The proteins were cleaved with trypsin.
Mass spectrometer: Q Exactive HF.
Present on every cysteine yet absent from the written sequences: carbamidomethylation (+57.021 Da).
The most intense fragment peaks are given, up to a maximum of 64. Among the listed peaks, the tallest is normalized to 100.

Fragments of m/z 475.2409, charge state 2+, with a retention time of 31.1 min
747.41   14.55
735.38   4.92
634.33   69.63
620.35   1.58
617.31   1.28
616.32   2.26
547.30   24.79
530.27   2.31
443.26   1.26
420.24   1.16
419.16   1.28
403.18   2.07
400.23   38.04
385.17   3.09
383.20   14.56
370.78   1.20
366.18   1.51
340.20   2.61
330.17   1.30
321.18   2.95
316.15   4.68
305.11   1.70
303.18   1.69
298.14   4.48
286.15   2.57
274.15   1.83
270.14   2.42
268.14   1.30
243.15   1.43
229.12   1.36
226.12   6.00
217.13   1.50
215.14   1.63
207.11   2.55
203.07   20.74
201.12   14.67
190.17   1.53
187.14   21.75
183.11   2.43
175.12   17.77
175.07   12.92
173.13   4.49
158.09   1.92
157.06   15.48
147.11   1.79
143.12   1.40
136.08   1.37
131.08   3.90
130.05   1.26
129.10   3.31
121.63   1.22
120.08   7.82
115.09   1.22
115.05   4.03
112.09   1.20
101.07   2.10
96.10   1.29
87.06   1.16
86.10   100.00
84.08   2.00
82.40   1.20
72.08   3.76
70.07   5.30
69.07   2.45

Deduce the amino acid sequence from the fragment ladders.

The precursor's neutral mass is 948.467 Da, given m/z 475.2409 and charge 2+.

From a start of water plus a proton (19.018), the y ions read from the C-terminal end:
y1 175.12: +156.10 = R
y2 303.18: +128.06 = Q
y3 400.23: +97.05 = P
y4 547.30: +147.07 = F
y5 634.33: +87.03 = S
y6 747.41: +113.08 = L/I
Mass difference, last y ion to MH+: 202.06 = a mass that would fit A + M, or D + S

We read the b series from the N-terminus, starting from a proton (1.007):
b2 203.07: +202.06 = a mass that would fit A + M, or D + S
b3 316.15: +113.08 = L/I
b4 403.18: +87.03 = S

These steps get as far as (202.06 Da)LSFPQR, leaving the gaps open. L is written for L/I.

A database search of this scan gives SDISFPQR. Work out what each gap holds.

SD accounts for the 202.06 gap (calc. 202.059).
Its calculated mass is 948.466 Da, and the precursor gives 948.467.

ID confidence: 99%
Fragment matches:
70.07	imm P
86.10	imm L/I
101.07	imm Q
112.09	imm R-NH3
120.08	imm F
158.09	y1-NH3
173.13	internal IS-CO
175.07	a2
175.12	y1
183.11	internal IS-H2O
201.12	internal IS
203.07	b2
226.12	internal PQ
229.12	internal DI
274.15	y4++
286.15	y2-NH3
298.14	b3-H2O
303.18	y2
316.15	b3
383.20	y3-NH3
385.17	b4-H2O
400.23	y3
403.18	b4
530.27	y4-NH3
547.30	y4
616.32	y5-H2O
617.31	y5-NH3
634.33	y5
747.41	y6